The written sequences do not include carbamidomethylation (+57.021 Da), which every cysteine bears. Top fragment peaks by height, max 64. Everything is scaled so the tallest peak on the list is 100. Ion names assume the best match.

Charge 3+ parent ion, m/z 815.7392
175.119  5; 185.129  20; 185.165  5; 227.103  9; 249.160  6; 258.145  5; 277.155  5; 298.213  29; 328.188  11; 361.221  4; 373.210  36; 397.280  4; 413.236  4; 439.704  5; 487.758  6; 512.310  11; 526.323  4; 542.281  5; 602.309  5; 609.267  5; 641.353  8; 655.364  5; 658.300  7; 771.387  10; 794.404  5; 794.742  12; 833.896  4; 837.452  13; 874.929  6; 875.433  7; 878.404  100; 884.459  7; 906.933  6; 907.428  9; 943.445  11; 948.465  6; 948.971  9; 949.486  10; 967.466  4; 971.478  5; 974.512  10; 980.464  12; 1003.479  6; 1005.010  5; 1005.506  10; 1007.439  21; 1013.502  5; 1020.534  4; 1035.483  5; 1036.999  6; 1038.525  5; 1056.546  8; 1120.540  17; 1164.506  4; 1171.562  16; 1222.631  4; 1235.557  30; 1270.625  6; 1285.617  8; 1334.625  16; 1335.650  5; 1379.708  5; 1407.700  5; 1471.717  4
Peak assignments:
y3	373.21
y7	837.45
y8	974.51
y8^2	487.76
b5	658.30
b6	771.39
b7	884.46
b8	1013.50
b10	1171.56
b11	1285.62
b12	1471.72
b15^2	906.93
b16^2	980.46
b17^2	1037.00
y2-H2O	258.15
b12-CH4SO	1407.70
p-CH4SO^3	794.40
p-CH4SO^3 M+1	794.74
b15^2 M+1	907.43
What it could be: {"RM[+15.9949]PQELIEASNWHGFFLPEK": 0.99}
Modified residues: oxidation on M2
Precursor error: +0.4 ppm
Bond coverage: 11 of 19

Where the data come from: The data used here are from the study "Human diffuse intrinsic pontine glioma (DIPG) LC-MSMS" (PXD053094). Species of origin: Homo sapiens. Experimental condition: material: anti-Flag immunoprecipitate from whole-cell lysate; extract: Flag affinity pull-down, SDS-PAGE gel bands. Digestion: trypsin. Setup: Q Exactive HF, HCD.